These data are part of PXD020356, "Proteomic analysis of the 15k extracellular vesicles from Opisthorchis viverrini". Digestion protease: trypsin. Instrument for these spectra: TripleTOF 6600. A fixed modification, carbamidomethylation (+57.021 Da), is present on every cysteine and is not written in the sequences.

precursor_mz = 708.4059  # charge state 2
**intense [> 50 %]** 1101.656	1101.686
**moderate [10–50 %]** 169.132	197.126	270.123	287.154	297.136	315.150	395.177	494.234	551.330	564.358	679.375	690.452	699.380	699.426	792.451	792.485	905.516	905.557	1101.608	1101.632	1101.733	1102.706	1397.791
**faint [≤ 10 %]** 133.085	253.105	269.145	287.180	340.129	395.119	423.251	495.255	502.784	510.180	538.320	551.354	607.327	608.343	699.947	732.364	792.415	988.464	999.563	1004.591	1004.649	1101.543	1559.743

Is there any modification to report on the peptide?
No modifications to list.

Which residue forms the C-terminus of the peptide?
R, arginine.

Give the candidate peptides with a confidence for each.
QWPVLLDYLLR
P(correct): 0.99
Close rivals: none in contention

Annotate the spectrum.
- 564.358: y4
- 679.375: y5
- 792.451: y6
- 905.557: y7
- 1101.656: y9
- 551.330: y9 2+
- 315.150: b2
- 297.136: b2-H2O
- 395.177: b3-NH3
- 494.234: b4-NH3
- 607.327: b5-NH3
- 287.154: a2
- 538.320: PVLLD internal

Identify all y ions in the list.
y4, y5, y6, y7 and y9.

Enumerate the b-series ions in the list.
b2.